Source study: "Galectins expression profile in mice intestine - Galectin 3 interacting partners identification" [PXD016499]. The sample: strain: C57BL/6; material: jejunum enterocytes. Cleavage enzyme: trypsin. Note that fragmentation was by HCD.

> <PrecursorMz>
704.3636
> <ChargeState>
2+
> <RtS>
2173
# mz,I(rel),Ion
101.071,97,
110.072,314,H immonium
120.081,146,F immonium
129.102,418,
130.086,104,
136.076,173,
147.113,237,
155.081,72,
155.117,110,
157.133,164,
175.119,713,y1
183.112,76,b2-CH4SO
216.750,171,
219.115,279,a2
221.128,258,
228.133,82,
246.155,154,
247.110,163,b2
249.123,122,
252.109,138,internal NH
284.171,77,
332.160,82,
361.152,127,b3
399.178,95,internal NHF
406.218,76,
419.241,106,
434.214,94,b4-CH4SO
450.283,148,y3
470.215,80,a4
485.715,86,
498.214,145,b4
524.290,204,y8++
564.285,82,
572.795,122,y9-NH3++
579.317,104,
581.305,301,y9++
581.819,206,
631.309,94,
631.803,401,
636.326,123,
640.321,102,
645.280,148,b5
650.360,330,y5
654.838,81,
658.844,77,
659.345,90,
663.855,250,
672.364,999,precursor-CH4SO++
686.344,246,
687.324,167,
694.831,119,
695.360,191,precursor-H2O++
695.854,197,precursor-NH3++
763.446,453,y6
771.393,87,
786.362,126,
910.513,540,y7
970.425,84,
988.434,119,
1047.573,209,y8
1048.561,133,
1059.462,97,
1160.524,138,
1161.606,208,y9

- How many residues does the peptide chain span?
  Number of residues: 11.

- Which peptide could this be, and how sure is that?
  M(ox)VNHFIAEFKR
Certainty: 0.99

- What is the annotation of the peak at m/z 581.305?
  m/z 581.305 = y9++; the last 9 residues (NHFIAEFKR), charge 2+.

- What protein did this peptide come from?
  Heat shock cognate 71 kDa protein (Hspa8, P63017), residues 237 to 247.